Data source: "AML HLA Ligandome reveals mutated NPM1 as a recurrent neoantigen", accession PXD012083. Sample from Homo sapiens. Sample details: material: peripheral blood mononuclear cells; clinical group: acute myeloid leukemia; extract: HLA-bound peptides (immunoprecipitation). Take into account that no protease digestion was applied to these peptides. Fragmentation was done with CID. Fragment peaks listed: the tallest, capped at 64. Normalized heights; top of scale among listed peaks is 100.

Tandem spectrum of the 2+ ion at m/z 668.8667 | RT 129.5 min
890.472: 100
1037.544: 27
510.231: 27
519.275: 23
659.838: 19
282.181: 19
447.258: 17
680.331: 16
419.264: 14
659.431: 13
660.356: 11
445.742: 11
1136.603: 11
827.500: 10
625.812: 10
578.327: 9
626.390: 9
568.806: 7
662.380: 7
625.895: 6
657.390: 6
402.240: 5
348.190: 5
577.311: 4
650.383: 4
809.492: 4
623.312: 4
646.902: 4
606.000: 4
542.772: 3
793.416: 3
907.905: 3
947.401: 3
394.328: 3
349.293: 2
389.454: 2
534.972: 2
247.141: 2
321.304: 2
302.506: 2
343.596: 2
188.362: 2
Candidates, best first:
#1 VTVFPIGIGDRY, confident
Modified residues: none; Molecular formula: C63H97N15O17; Theoretical neutral mass: 1335.7187 Da; Intensity explained: 74%; Protein match: von Willebrand factor (VWF, P04275); Neutral mass: 1335.719 Da; Residues the ladder does not order: V1-T2, G9-R11
Peak annotations:
y8: 890.47
y9: 1037.54
y4: 510.23
y9++: 519.28
b3-H2O: 282.18
b4: 447.26
y6: 680.33
a4: 419.26
precursor-NH3++: 660.36
y8++: 445.74
y10: 1136.60
b8: 827.50
b11++: 578.33
y10++: 568.81
b6: 657.39
int(TVF): 348.19
b8-H2O: 809.49
y5: 623.31
y7: 793.42
int(VF): 247.14